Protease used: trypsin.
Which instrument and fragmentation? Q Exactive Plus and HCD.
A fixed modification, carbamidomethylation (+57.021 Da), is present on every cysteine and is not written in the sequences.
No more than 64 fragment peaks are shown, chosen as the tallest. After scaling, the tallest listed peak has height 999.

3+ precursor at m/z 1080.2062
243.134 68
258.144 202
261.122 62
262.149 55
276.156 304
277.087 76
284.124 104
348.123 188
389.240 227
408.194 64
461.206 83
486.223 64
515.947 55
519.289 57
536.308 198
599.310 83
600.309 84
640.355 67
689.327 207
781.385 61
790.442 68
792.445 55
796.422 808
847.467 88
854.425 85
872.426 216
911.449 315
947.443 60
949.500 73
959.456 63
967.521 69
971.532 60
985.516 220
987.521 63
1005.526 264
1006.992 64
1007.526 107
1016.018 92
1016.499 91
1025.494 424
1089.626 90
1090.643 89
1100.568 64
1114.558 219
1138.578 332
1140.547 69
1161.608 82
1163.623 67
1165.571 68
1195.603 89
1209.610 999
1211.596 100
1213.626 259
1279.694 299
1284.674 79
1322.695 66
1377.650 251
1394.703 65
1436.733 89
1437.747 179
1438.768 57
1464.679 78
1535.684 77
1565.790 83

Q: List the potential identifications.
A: ELGTKDDLLEVAM[Oxidation]ELENIALNDPYFIEK
Certainty: near certain, 99%

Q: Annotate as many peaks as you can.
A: b2 at 243.13, y2-H2O at 258.14, internal-PY at 261.12, y2 at 276.16, internal-M[Oxidation]E at 277.09, internal-AM[Oxidation]E at 348.12, y3 at 389.24, internal-PYF at 408.19, internal-AM[Oxidation]EL at 461.21, y4 at 536.31, y6 at 796.42, b8-H2O at 854.43, b8 at 872.43, y7 at 911.45, b9-H2O at 967.52, b9 at 985.52, b18-NH3++ at 1006.99, y8 at 1025.49, b10 at 1114.56, y9 at 1138.58, b11-H2O at 1195.60, y10 at 1209.61, b11 at 1213.63, b12 at 1284.67, y11 at 1322.70, y12 at 1436.73, y13 at 1565.79